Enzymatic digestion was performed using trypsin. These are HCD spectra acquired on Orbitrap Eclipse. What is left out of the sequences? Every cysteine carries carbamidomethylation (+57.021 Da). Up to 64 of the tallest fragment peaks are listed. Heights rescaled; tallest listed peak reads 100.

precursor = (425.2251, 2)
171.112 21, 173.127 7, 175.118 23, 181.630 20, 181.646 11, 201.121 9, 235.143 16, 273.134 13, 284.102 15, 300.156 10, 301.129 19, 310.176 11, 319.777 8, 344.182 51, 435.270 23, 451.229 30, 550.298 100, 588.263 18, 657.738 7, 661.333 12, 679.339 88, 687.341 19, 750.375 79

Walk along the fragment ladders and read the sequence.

The neutral mass of the precursor (m/z 425.2251, 2+) is 848.436 Da.

y ladder (C-terminus first), start = water + proton (19.018):
y1 175.118: +156.100 = R
y3 451.229: +276.111 = a gap consistent with E + F
y4 550.298: +99.069 = V
y5 679.339: +129.041 = E
y6 750.375: +71.036 = A
From: last y ion; to: whole peptide (MH+); difference: 99.07 = V

The b-ion series, read from the N-terminus, with a start of 1.007 (one proton):
b2 171.112: +170.105 = a gap consistent with A + V, or G + L/I
b3 300.156: +129.044 = E

From these steps alone: VAEV<276.111>R.

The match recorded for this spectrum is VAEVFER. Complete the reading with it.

FE weighs 276.111, for the gap of 276.111.
Its calculated mass is 848.439 Da, and the precursor gives 848.436.

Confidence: near certain, 99%
What each peak is: {"y4": 550.298, "y5": 679.339, "y6": 750.375, "y3": 451.229, "y1": 175.118, "b2": 171.112, "y5-H2O": 661.333, "b3": 300.156}